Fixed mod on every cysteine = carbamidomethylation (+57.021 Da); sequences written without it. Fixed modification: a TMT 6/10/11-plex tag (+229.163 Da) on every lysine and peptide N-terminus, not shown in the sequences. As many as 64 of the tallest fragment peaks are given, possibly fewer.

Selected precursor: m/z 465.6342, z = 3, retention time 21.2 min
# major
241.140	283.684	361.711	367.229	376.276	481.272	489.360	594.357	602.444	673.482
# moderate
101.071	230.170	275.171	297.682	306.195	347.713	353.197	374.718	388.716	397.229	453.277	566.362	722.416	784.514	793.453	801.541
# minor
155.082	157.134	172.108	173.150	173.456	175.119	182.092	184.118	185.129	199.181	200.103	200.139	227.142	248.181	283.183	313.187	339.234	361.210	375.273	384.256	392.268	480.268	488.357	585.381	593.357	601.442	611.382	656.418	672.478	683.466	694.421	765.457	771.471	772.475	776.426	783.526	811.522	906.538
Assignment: HNIQALLK
Match confidence: 99%
Theoretical neutral mass: 1393.8811 Da; Error: -0.2 ppm; Neutral mass: 1393.881 Da; Order not shown by the fragments: none
Matched peaks:
m/z 376.276: y1
m/z 489.360: y2
m/z 602.444: y3
m/z 673.482: y4
m/z 801.541: y5
m/z 367.229: b1
m/z 184.118: b1(2+)
m/z 481.272: b2
m/z 241.140: b2(2+)
m/z 594.357: b3
m/z 297.682: b3(2+)
m/z 722.416: b4
m/z 361.711: b4(2+)
m/z 793.453: b5
m/z 397.229: b5(2+)
m/z 906.538: b6
m/z 784.514: y5-NH3
m/z 353.197: b4-NH3(2+)
m/z 776.426: b5-NH3
m/z 388.716: b5-NH3(2+)
m/z 339.234: a1
m/z 453.277: a2
m/z 566.362: a3
m/z 694.421: a4
m/z 765.457: a5
m/z 157.134: int(AL-CO)
m/z 172.108: int(QA-CO)
m/z 185.129: int(AL)
m/z 200.103: int(QA)
m/z 313.187: int(IQA)
m/z 101.071: immonium Q
m/z 230.170: tag ion

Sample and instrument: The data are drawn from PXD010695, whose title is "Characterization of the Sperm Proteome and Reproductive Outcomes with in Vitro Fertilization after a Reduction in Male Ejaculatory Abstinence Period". The sample comes from Homo sapiens. Peptides were produced with trypsin as the protease. The mass spectrometer used was Orbitrap Fusion, with HCD as the fragmentation method.